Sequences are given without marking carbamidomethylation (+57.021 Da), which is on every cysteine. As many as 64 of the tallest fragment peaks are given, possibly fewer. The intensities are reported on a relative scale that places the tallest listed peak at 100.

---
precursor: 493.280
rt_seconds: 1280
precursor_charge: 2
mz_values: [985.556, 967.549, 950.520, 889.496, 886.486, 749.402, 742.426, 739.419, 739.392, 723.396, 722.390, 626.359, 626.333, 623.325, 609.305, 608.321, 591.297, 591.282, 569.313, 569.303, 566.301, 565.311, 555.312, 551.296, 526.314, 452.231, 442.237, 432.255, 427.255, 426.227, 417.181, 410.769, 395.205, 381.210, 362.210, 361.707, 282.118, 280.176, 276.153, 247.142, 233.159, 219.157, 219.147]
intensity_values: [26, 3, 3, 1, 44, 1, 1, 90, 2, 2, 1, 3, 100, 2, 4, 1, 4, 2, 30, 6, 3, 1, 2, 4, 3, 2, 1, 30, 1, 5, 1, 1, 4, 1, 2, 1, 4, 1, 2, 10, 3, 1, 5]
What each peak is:
432.26	y4
569.31	y5
626.33	y6
739.42	y7
886.49	y8
247.14	b2
276.15	y5-H2O++
608.32	y6-H2O
609.31	y6-NH3
623.33	b6-H2O
722.39	b7-H2O
219.15	a2
985.56	precursor
282.12	GHS internal
395.21	LGHS internal
Suggested sequence: VFLGHSVAR (99%)
Elemental formula: C45H72N14O11; Share of listed intensity explained: 85%; Cleavages seen: 5 of 8; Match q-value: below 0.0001; Source protein: ATP-dependent zinc metalloprotease FtsH (ftsH, B8H444); Peptide ends: one end was not made by the enzyme; Residues the ladder does not order: S6-R9

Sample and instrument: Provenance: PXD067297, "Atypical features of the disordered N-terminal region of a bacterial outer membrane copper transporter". Species of origin: Caulobacter vibrioides NA1000. Recorded for this sample: strain: NA1000; medium: PYE. Peptides were produced with trypsin as the protease. Tandem mass spectra were obtained on timsTOF Pro.